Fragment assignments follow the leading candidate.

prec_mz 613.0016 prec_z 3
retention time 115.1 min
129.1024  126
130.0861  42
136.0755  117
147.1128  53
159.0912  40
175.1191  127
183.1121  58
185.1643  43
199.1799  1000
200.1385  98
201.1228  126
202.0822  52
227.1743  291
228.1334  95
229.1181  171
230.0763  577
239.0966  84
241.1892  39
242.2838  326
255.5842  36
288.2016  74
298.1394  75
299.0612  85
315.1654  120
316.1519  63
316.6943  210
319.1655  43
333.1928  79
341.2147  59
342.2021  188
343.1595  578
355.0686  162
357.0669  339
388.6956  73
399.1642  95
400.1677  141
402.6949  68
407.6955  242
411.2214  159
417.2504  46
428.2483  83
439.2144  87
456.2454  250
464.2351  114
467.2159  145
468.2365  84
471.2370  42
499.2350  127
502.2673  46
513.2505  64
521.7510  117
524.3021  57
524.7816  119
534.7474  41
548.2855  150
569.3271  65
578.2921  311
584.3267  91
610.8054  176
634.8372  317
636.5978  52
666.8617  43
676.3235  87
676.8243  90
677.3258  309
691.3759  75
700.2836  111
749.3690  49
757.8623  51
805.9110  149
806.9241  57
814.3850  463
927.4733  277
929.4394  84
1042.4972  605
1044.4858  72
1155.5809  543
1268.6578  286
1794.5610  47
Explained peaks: 199.1799 a2; 200.1385 int. NI-28; 201.1228 int. ID-28; 202.0822 int. DN-28; 227.1743 b2; 228.1334 int. NI; 229.1181 int. ID; 230.0763 int. DN; 288.2016 y2; 341.2147 int. NII; 342.2021 b3; 343.1595 int. IDN; 407.6955 y6^2+; 428.2483 a4; 439.2144 b4-17; 456.2454 b4; 464.2351 y7^2+; 521.7510 y8^2+; 548.2855 y4; 569.3271 b5; 578.2921 y9^2+; 634.8372 y10^2+; 677.3258 y5; 691.3759 y11^2+; 805.9110 y13^2+; 814.3850 y6; 927.4733 y7; 1042.4972 y8; 1155.5809 y9; 1268.6578 y10
ID: LIDNIIIDIHEMERI - almost certain, 99%
PTMs: none | Elemental formula: C81H137N21O25S | Theoretical neutral mass: 1835.9815 Da | Bond coverage: 11 of 14 | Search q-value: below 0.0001 | From protein: Pantothenate synthetase (panC, A0ABM5LXR5) | Species: Bacillus atrophaeus

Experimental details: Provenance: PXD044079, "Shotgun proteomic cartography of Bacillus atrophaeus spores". Sample: Bacillus atrophaeus ATCC 9372. Experimental condition: strain: ATCC 9372; material: spores; extract: SDS-PAGE single band, trypsin digest. Digestion enzyme: trypsin. Acquired on Q Exactive HF.